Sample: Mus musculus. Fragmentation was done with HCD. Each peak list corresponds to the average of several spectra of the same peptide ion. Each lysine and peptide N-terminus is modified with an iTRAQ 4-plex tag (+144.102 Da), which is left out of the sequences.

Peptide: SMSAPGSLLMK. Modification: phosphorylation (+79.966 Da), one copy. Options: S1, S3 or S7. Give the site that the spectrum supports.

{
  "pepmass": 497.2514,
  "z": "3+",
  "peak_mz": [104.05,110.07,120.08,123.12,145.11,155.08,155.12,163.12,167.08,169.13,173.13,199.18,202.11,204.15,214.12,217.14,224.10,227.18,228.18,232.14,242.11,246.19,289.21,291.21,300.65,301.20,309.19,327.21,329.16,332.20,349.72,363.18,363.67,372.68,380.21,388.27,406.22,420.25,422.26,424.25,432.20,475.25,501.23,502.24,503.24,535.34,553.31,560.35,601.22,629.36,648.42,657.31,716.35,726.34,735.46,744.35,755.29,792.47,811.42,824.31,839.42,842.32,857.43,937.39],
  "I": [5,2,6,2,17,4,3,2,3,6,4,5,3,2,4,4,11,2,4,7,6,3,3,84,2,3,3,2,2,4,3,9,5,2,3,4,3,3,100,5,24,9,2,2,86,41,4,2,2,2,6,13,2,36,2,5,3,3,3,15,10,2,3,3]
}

The modification is on S3: SMS(ph)APGSLLMK. The fragment evidence, b1 at 232.14 and b2 at 363.18, agrees with S3 but not with S1. Compatible with y5 at 735.46, b6 at 755.29 and y6 at 792.47: S3. Not compatible: S7.

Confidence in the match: 99%
Assignments: 104.05: Imm-M, 145.11: cleaved tag, 155.08: PG internal, 199.18: LL-28 internal, 204.15: a1, 224.10: PGS-18 internal, 227.18: LL internal, 232.14: b1, 242.11: PGS internal, 291.21: y1, 363.18: b2, 422.26: y2, 432.20: b3-98, 503.24: b4-98, 535.34: y3, 601.22: b4, 648.42: y4, 657.31: b6-98, 735.46: y5, 744.35: b7-98, 755.29: b6, 792.47: y6, 824.31: b7-18, 842.32: b7, 857.43: b8-98, 937.39: b8-18